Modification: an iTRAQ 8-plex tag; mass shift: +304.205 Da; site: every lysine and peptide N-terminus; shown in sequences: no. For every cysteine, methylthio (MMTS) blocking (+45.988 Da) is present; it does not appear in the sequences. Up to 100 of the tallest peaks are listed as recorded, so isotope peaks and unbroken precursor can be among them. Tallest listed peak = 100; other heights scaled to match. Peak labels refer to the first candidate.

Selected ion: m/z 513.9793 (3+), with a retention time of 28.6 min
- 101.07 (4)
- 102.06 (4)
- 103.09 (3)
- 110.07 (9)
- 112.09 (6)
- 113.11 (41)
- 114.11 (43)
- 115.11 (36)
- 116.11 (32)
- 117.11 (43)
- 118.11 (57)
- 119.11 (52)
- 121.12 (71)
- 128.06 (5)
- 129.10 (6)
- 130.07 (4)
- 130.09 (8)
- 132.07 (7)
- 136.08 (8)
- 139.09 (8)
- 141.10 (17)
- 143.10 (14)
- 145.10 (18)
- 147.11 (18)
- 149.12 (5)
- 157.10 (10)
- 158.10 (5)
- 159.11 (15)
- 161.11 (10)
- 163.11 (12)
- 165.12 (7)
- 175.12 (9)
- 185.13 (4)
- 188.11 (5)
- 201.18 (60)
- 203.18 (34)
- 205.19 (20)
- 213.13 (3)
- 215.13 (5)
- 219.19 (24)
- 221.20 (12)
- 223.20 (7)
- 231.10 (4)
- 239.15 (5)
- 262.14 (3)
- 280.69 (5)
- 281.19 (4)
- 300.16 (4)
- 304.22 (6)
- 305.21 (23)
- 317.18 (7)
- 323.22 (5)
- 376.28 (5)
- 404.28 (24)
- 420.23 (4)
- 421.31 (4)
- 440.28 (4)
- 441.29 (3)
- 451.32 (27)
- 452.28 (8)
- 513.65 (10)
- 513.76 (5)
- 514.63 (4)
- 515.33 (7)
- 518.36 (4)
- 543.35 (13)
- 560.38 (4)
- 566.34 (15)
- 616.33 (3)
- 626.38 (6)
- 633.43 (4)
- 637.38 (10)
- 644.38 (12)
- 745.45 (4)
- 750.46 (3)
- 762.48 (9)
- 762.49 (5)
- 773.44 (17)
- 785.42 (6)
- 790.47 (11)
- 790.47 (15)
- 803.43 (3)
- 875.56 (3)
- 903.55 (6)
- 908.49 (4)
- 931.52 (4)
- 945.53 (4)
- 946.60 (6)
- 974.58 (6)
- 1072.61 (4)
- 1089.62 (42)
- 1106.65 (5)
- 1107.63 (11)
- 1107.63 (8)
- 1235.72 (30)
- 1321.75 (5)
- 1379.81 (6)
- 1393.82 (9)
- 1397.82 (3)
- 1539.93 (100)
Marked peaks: y1 (451.32), y2 (566.34), y3 (637.38), y4 (750.46), b1 (404.28), b2 (560.38), b2^2 (280.69), b4 (790.47), b5 (903.55), b5^2 (452.28), b6 (974.58), b7 (1089.62), b2-NH3 (543.35), b4-NH3 (773.44), b7-NH3 (1072.61), a1 (376.28), a3 (633.43), a4 (762.48), a5 (875.56), precursor (1539.93), E immonium (102.06), tag ion (305.21), reporter ion (113.11), reporter ion (114.11), reporter ion (115.11), reporter ion (116.11), reporter ion (117.11), reporter ion (118.11), reporter ion (119.11), reporter ion (121.12)
Proposed peptide: VRTELADK
Estimated confidence: 0.99
Formula: C53[13C]14H118N18[15N]2O20
Calculated monoisotopic mass: 1538.9242 Da
Mass error: -5.2 ppm
Protein's organism: Homo sapiens
Neutral mass: 1538.916 Da
Order not fixed by the main ion series: T3-E4

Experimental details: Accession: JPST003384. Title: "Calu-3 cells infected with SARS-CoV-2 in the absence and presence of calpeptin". The biological source of the sample is Homo sapiens. Sample details: strain: Calu-3; material: cells. Peptides were generated by digestion with trypsin. Recorded on TripleTOF 5600.